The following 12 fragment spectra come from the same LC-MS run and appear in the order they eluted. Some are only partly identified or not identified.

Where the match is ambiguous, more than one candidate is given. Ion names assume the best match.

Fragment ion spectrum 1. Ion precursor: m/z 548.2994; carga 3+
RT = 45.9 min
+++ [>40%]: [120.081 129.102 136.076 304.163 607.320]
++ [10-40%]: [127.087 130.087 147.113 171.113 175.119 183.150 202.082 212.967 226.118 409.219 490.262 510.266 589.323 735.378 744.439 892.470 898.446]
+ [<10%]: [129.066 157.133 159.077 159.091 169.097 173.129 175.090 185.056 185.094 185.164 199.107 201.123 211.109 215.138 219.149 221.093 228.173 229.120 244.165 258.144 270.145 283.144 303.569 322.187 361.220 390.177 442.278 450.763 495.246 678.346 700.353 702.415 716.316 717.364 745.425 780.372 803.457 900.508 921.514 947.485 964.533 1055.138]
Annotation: 175.12 y1; 409.22 y3; 510.27 y4; 607.32 y5; 304.16 y5++; 735.38 y7; 898.45 y8; 744.44 b6; 964.53 b8; 717.36 y7-H2O; 129.07 internal-GA; 169.10 internal-AP; 171.11 internal-PT-CO; 199.11 internal-PT; 221.09 internal-YG; 226.12 internal-GAP; 270.15 internal-APT; 390.18 internal-NQF; 120.08 immonium F; 136.08 immonium Y
Peptide call: LKINQFYGAPTAYR via the M+1 peak
Estimated probability: 0.98
Also possible: none
Molecular formula: C77H116N20O20; Share of listed intensity explained: 55%; Bond coverage: 7 of 13; Measured neutral mass: 1641.876 Da (M+1 peak)

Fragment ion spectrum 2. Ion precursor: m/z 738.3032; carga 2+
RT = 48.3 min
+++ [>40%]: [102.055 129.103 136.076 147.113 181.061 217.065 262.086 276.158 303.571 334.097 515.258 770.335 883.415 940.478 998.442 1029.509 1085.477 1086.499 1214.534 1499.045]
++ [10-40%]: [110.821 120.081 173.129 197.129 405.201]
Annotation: 147.11 y1; 276.16 y2; 405.20 y3; 770.34 y5; 883.42 y6; 998.44 y7; 1085.48 y8; 1214.53 y9; 262.09 b2; 129.10 y1-H2O; 102.06 immonium E; 120.08 immonium F
Peptide call: M[Oxidation]NESDIW[Dioxidation]FEEK
Estimated probability: 0.85
Also possible: anything else - 0.15
Molecular formula: C63H90N14O25S; Mass error: -0.3 ppm; Share of listed intensity explained: 53%; Bond coverage: 8 of 10; Source protein: Sorting nexin-1 (SNX1, Q05B62); Protein's organism: Bos taurus; Measured neutral mass: 1474.592 Da

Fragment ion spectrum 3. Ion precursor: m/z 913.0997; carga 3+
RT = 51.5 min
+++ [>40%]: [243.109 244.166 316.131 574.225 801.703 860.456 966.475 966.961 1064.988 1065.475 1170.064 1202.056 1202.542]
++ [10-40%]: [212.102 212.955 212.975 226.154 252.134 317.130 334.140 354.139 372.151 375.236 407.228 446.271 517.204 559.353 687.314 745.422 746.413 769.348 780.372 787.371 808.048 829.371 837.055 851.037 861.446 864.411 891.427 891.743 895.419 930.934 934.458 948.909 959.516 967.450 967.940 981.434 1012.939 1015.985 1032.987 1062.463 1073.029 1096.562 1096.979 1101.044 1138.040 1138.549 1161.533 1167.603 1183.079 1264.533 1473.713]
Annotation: 244.17 y2; 407.23 y3; 1473.71 y14; 895.42 y17++; 930.93 y18++; 1015.99 y20++; 1101.04 y22++; 372.15 b4; 1064.99 b22++; 226.15 y2-H2O; 354.14 b4-H2O; 517.20 b5-H2O; 574.23 b6-H2O; 687.31 b7-H2O; 787.37 b8-NH3; 243.11 internal-GGQ; 317.13 internal-AAC[Propionamide]
Peptide call: EGGQYGLVAAC[Propionamide]AAGGQGHAM[Oxidation]IVEAYPK via the M+2 peak
Estimated probability: 0.90
Also possible: none
Molecular formula: C118H183N33O38S2; Share of listed intensity explained: 29%; Bond coverage: 9 of 26; Source protein: Trifunctional enzyme subunit beta, mitochondrial (HADHB, O46629); Protein's organism: Bos taurus; Measured neutral mass: 2736.277 Da (M+2 peak)

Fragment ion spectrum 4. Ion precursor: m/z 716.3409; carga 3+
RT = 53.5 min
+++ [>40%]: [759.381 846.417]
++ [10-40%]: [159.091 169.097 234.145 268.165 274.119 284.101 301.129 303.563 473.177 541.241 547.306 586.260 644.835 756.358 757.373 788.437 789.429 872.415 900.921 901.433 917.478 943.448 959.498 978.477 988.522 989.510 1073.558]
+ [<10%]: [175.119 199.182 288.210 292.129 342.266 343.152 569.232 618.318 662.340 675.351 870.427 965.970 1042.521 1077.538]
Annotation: 175.12 y1; 547.31 y5; 675.35 y6; 788.44 y7; 917.48 y8; 988.52 y9; 644.84 y11++; 900.92 y15++; 159.09 immonium W
Peptide call: SEKPNWDYHAEIQAFGPR via the M+2 peak
Estimated probability: 0.85
Also possible: anything else - 0.15
Molecular formula: C97H137N27O29; Share of listed intensity explained: 21%; Bond coverage: 8 of 17; Source protein: Large ribosomal subunit protein mL44 (MRPL44, Q2KIS2); Protein's organism: Bos taurus; Measured neutral mass: 2146.001 Da (M+2 peak)

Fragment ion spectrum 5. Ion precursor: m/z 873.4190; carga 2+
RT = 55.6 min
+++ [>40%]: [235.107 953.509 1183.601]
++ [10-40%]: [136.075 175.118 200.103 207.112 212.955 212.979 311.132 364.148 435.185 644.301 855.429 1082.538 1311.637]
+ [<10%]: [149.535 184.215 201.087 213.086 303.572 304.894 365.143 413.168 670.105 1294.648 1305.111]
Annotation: 175.12 y1; 644.30 y4; 953.51 y7; 1082.54 y8; 1183.60 y9; 1311.64 y10; 235.11 b2; 364.15 b3; 435.19 b4; 207.11 a2; 200.10 internal-AQ; 201.09 internal-EA; 136.08 immonium Y
Peptide call: AYEAQTEPVLE[Methyl]YYR
Estimated probability: 0.85
Also possible: anything else - 0.15
Molecular formula: C80H116N18O26; Mass error: -4.2 ppm; Share of listed intensity explained: 71%; Bond coverage: 8 of 13; Source protein: GTP:AMP phosphotransferase AK3, mitochondrial (AK3, P08760); Protein's organism: Bos taurus; Measured neutral mass: 1744.823 Da

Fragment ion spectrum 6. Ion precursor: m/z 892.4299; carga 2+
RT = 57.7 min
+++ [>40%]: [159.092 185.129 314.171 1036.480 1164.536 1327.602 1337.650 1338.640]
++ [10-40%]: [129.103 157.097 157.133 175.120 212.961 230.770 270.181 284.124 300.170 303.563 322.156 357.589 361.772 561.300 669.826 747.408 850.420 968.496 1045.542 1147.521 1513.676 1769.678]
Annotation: 175.12 y1; 850.42 y7; 1036.48 y9; 1164.54 y10; 1327.60 y11; 1513.68 y12; 157.10 b2; 270.18 b3; 1147.52 y10-NH3; 129.10 a2; 300.17 internal-IW; 159.09 immonium W
Peptide call: GVIWYQGESNVNFNR via the M+1 peak
Estimated probability: 0.99
Also possible: none
Molecular formula: C80H115N23O24; Share of listed intensity explained: 47%; Bond coverage: 7 of 14; Source protein: Sialate O-acetylesterase (SIAE, F1N0F2); Protein's organism: Bos taurus; Measured neutral mass: 1782.845 Da (M+1 peak)

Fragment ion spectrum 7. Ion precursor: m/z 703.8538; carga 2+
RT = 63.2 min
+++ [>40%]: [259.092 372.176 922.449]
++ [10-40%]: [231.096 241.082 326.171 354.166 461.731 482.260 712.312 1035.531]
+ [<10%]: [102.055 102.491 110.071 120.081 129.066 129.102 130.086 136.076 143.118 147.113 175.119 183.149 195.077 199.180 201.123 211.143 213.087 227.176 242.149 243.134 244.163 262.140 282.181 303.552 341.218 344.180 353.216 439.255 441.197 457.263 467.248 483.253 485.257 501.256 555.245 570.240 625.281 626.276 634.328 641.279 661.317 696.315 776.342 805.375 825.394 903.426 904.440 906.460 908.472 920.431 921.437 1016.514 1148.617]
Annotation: nothing assigned
Peptide call: unidentified
Measured neutral mass: 1405.693 Da

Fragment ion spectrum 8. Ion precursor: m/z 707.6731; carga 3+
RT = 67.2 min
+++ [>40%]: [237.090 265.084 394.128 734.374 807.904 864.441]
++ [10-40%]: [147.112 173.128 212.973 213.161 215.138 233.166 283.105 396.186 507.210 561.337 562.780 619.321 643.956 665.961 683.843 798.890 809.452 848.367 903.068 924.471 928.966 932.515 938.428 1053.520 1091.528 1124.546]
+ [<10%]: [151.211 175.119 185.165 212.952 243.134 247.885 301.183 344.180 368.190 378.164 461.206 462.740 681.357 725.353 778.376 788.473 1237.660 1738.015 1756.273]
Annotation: 147.11 y1; 681.36 y5; 809.45 y6; 924.47 y7; 462.74 y7++; 1053.52 y8; 1124.55 y9; 562.78 y9++; 619.32 y10++; 683.84 y11++; 734.37 y12++; 807.90 y13++; 864.44 y14++; 928.97 y15++; 265.08 b2; 394.13 b3; 507.21 b4; 725.35 y12-H2O++; 798.89 y13-H2O++; 237.09 a2; 215.14 internal-LE-CO; 243.13 internal-LE; 344.18 internal-TEL; 378.16 internal-FTE
Peptide call: C[Trioxidation]LELFTELAEDKENYKK
Estimated probability: 0.85
Also possible: anything else - 0.15
Molecular formula: C92H145N21O34S; Mass error: -0.4 ppm; Share of listed intensity explained: 70%; Bond coverage: 12 of 16; Source protein: Heat shock protein HSP 90-alpha (HSP90AA1, Q76LV2); Protein's organism: Bos taurus; Measured neutral mass: 2119.997 Da

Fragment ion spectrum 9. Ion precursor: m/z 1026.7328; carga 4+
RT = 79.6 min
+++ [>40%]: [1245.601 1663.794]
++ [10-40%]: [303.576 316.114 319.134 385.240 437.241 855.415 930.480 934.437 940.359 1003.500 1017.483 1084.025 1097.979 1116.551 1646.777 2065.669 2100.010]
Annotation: 316.11 b3; 1003.50 b9; 1116.55 b10; 1245.60 b11; 1663.79 b15; 2100.01 b19; 1646.78 b15-NH3; 437.24 internal-PPEL
Peptide call: ADEAFEALRIEPFSSPPELPDVM[Oxidation]KPQDSGSSANEQAVQ via the M+1 peak
Estimated probability: 0.30
Also possible: ADEAFEALRIEPFSSPPELPDVM[Oxidation]KPQDSGSSAN[Deamidated]EQAVQ - 0.15; ADEAFEALRIEPFSSPPELPDVM[Oxidation]KPQDSGSSANEQAVQ[Deamidated] - 0.05; anything else - 0.50
Measured neutral mass: 4102.902 Da (M+1 peak)

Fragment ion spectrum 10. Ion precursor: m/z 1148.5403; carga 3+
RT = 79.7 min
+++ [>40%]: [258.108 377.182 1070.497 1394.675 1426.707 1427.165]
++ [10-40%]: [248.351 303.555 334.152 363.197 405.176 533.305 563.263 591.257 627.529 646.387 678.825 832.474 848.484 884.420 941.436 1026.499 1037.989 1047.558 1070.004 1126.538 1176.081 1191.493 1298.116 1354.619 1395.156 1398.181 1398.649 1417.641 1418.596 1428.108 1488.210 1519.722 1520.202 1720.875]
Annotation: 363.20 y3; 533.31 y5; 646.39 y6; 832.47 y7; 1047.56 y10; 941.44 y17++; 1026.50 y19++; 1070.00 y20++; 1126.54 y21++; 1176.08 y22++; 1298.12 y24++; 1398.65 y26++; 1427.17 y27++; 1520.20 y28++; 258.11 b3; 405.18 b4; 591.26 b5; 1395.16 y27-CH4SO++; 1488.21 y28-CH4SO++; 377.18 a4; 563.26 a5; 1070.50 y20++ iso1
Peptide call: AADFWGSNN[Deamidated]EVLSGLDM[Oxidation]EEGKEGGTWLGISTR
Estimated probability: 0.75
Also possible: AADFWGSN[Deamidated]NEVLSGLDM[Oxidation]EEGKEGGTWLGISTR - 0.05; AADFWGSNNEVLSGLDM[Oxidation]EEGKEGGTWLGISTR via the M+1 peak - 0.05
Source protein: Transport and Golgi organization protein 2 homolog (TANGO2, Q29RZ5); Protein's organism: Bos taurus; Measured neutral mass: 3442.599 Da

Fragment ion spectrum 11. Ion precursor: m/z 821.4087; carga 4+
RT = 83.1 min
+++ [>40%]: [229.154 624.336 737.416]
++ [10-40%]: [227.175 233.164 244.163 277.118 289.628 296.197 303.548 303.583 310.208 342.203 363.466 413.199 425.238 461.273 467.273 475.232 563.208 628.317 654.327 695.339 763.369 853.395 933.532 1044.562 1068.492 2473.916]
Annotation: 461.27 y5; 624.34 y6; 737.42 y7; 933.53 y9; 467.27 y9++; 763.37 b6; 229.15 y2-NH3; 277.12 internal-FE
Peptide call: LDKENYPIFYLFQDGDFENPVLYSGAVK via the M+1 peak
Estimated probability: 0.60
Also possible: anything else - 0.40
Measured neutral mass: 3281.606 Da (M+1 peak)

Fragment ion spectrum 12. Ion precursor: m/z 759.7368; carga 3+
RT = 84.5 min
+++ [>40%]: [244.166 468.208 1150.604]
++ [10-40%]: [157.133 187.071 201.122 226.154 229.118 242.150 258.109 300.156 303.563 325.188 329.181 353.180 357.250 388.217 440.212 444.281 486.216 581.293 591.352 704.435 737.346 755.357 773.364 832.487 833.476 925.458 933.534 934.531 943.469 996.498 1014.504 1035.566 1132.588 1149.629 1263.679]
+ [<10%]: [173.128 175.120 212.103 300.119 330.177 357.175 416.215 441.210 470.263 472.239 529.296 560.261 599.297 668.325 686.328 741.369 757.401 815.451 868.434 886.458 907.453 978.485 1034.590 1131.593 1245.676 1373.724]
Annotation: 244.17 y2; 357.25 y3; 444.28 y4; 591.35 y5; 704.44 y6; 833.48 y7; 934.53 y8; 1035.57 y9; 1150.60 y10; 1263.68 y11; 187.07 b2; 258.11 b3; 486.22 b5; 599.30 b6; 686.33 b7; 773.36 b8; 886.46 b9; 943.47 b10; 1014.50 b11; 226.15 y2-H2O; 815.45 y7-H2O; 1132.59 y10-H2O; 1245.68 y11-H2O; 1373.72 y13-H2O; 353.18 b4-H2O; 468.21 b5-H2O; 581.29 b6-H2O; 668.33 b7-H2O; 755.36 b8-H2O; 868.43 b9-H2O; 925.46 b10-H2O; 996.50 b11-H2O; 173.13 internal-LS-CO; 201.12 internal-LS; 229.12 internal-LD; 242.15 internal-GAL; 300.16 internal-ALD; 329.18 internal-SLGA; 357.18 internal-GALD
Peptide call: EGALDLSSLGAIDTTQ[Deamidated]LFSLPK
Estimated probability: 0.95
Also possible: none
Molecular formula: C101H165N23O36; Mass error: +4.3 ppm; Share of listed intensity explained: 76%; Bond coverage: 18 of 21; Measured neutral mass: 2276.189 Da

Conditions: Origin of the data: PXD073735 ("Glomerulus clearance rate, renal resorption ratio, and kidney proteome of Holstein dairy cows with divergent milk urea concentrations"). The biological source of the sample is Bos taurus. Sample conditions: strain: German Holstein; material: kidney cortex and medulla; medium: total mixed ration, 15% crude protein. The proteins underwent trypsin digestion. These spectra were measured on Q Exactive HF.